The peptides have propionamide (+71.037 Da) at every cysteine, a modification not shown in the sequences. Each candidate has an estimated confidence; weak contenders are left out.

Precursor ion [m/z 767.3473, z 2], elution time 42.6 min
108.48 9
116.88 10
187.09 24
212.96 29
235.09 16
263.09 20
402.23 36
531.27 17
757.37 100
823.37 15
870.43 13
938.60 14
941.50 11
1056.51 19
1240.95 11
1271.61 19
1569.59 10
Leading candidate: MMGSADALPEEPSAK - 90%
PTMs: none | Elemental formula: C63H104N16O24S2 | Theoretical neutral mass: 1532.6851 Da | Intensity explained: 64% | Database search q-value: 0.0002 | Source protein: Ubiquitin carboxyl-terminal hydrolase 14 (USP14, Q0IIF7) | Organism: Bos taurus | Measured neutral mass: 1532.680 Da | Termini: one end was not made by the enzyme | Stretches of unproven order: G3-A5, A7-L8, P9-E10, P12-K15
Fragment assignments:
235.09: a2
263.09: b2
402.23: y4
531.27: y5
757.37: y7
941.50: y9
1056.51: y10
1271.61: y13

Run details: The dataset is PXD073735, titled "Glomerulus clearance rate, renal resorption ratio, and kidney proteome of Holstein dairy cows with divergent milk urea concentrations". Organism of origin: Bos taurus. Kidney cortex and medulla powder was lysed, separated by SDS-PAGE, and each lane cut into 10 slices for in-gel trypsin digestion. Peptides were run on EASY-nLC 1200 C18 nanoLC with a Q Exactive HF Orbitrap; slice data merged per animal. Protein digestion was performed with trypsin. The data come from Q Exactive HF.